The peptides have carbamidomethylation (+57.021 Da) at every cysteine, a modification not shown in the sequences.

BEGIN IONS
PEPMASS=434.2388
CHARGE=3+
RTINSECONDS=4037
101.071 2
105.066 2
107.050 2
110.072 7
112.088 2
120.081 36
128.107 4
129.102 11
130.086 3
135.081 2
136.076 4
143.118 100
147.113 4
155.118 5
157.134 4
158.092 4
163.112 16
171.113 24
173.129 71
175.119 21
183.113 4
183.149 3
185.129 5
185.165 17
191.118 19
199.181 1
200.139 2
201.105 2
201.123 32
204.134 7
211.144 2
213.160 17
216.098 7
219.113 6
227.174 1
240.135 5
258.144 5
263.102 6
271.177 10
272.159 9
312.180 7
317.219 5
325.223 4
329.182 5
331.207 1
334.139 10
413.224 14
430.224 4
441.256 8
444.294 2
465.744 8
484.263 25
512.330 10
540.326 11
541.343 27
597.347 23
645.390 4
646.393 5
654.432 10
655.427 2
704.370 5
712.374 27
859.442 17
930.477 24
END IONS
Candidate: GLSIAFDLATHR
Chance of being right: 99%
Molecular formula: C58H93N17O17 | Calculated monoisotopic mass: 1299.6935 Da | Mass error: +0.8 ppm | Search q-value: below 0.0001 | Source protein: methylmalonyl-CoA mutase (mutB, Q1DA39) | Protein positions: 116-127
Peak annotations: immonium H = 110.072, immonium R-NH3 = 112.088, immonium F = 120.081, a2 = 143.118, internal IA-CO = 157.134, y1-NH3 = 158.092, b2 = 171.113, internal LS-CO = 173.129, y1 = 175.119, internal LS-H2O = 183.113, internal IA = 185.129, internal AF-CO = 191.118, internal LS = 201.123, internal AF = 219.113, b3-H2O = 240.135, b3 = 258.144, internal FD = 263.102, internal SIA = 272.159, y2 = 312.180, internal AFD = 334.139, y3 = 413.224, y7²⁺ = 430.224, y8²⁺ = 465.744, y4 = 484.263, y5 = 597.347, y6 = 712.374, y7 = 859.442, y8 = 930.477
Likely also present: GRLNVLTNILGK (3+, m/z 433.27): y1 = 147.113, y2 = 204.134, y3 = 317.219, b4 = 441.256, b5 = 540.326, y6 = 645.390

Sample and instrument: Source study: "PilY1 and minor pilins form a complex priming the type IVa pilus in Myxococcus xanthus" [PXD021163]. Source species: Myxococcus xanthus DK 1622. Sample details: strain: DK1622 derivative. Digested with trypsin. Measured on Q Exactive.